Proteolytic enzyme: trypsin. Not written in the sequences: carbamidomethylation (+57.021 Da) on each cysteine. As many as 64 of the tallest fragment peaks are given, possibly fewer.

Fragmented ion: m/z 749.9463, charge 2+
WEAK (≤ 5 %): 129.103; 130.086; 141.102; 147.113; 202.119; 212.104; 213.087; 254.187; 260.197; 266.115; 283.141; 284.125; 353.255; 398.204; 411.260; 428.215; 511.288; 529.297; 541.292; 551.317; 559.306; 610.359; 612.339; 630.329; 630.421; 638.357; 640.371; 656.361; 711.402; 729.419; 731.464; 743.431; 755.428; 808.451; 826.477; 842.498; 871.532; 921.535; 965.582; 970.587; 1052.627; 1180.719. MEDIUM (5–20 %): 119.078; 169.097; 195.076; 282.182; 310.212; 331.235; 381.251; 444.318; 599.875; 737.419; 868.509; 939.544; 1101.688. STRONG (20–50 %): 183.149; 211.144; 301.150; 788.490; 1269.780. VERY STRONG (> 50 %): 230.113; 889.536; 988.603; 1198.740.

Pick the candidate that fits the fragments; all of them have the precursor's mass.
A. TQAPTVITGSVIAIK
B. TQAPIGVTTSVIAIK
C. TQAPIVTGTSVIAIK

Candidate C. b and y ion matches: 14 for A, 15 for B and 19 for C.

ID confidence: 0.99
Matched peaks: 129.103 y1-H2O, 130.086 y1-NH3, 141.102 internal AP-CO, 147.113 y1, 169.097 internal AP, 183.149 internal PI-CO, 202.119 a2, 211.144 internal PI, 212.104 b2-H2O, 213.087 b2-NH3, 230.113 b2, 260.197 y2, 282.182 internal API, 283.141 b3-H2O, 284.125 b3-NH3, 301.150 b3, 310.212 internal PIV, 331.235 y3, 381.251 internal APIV, 398.204 b4, 411.260 internal PIVT, 444.318 y4, 511.288 b5, 599.875 y12^2, 610.359 b6, 630.421 y6, 711.402 b7, 731.464 y7, 788.490 y8, 871.532 y9-H2O, 889.536 y9, 970.587 y10-H2O, 988.603 y10, 1101.688 y11, 1198.740 y12, 1269.780 y13